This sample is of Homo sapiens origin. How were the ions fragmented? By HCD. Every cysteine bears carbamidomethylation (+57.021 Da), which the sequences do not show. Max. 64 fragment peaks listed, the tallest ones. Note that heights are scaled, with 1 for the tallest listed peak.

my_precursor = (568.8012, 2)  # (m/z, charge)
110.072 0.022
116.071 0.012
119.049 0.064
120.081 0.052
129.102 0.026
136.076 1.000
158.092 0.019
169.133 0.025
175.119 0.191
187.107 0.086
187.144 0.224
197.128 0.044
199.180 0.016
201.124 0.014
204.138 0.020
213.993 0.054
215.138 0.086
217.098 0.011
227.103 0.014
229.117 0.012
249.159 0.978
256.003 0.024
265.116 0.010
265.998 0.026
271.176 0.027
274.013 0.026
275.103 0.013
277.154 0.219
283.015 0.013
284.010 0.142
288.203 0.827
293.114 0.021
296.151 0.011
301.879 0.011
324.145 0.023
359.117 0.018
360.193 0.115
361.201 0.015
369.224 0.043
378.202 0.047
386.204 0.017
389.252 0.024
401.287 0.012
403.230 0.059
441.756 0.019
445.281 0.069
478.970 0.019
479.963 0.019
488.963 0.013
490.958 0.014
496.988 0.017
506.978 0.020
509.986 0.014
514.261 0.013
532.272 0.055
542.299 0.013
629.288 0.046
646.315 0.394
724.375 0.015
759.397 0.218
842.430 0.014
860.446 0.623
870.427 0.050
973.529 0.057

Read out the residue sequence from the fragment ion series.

Given a precursor m/z of 568.8012 and a charge of 2+, the neutral mass equals 1135.588 Da.

y-ion series, C-terminus onward, starting at 19.018 (water plus a proton):
y1 175.119: +156.101 = R
y2 288.203: +113.084 = L/I
y3 403.230: +115.027 = D
y4 532.272: +129.042 = E
y5 646.315: +114.043 = N
y6 759.397: +113.082 = L/I
y7 860.446: +101.049 = T
y8 973.529: +113.083 = L/I
What remains between the final y ion and the whole peptide (MH+)? 163.07 = Y

b fragments, read from the N-terminus, starting with one proton (1.007):
b2 277.154: +276.147 = a mass that would fit L/I + Y
b3 378.202: +101.048 = T

So the match is YLTLNEDLR, and its mass works out to 1135.587 Da. Telling L from I takes more than these masses.

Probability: 99%
Identified fragments: imm Y (136.076); y1-NH3 (158.092); y1 (175.119); int. LT-CO (187.144); int. LT-H2O (197.128); int. DL-CO (201.124); int. LT (215.138); int. DL (229.117); a2 (249.159); y2-NH3 (271.176); b2 (277.154); y2 (288.203); int. NED (359.117); b3-H2O (360.193); b3 (378.202); y3-NH3 (386.204); y3 (403.230); y4-H2O (514.261); y4 (532.272); y5-NH3 (629.288); y5 (646.315); y6 (759.397); y7-H2O (842.430); y7 (860.446); y8 (973.529)